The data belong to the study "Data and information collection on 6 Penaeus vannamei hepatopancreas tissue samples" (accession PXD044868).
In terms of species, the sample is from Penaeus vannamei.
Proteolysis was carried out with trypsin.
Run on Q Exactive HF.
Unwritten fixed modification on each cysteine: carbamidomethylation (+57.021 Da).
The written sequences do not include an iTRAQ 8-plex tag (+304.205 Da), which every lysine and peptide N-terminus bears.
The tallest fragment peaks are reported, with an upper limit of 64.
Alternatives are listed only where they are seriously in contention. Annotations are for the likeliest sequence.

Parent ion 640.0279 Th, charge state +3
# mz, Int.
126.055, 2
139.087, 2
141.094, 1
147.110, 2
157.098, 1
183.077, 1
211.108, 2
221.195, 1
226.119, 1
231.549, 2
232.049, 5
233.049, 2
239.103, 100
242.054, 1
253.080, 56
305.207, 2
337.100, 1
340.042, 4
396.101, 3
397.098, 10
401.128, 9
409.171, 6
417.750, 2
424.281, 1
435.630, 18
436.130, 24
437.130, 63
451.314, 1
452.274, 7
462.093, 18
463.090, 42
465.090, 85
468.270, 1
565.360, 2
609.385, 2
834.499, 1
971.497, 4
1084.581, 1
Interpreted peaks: 971.497 (b6) | 609.385 (y3) | 417.750 (y5(2+)) | 834.499 (y5) | 468.270 (b1) | 1084.581 (b7) | 451.314 (y1)
Peptide matches: {"YSTLSDLPQGTK": "60%", "another sequence or form": "40%"}
Measured neutral mass: 1917.062 Da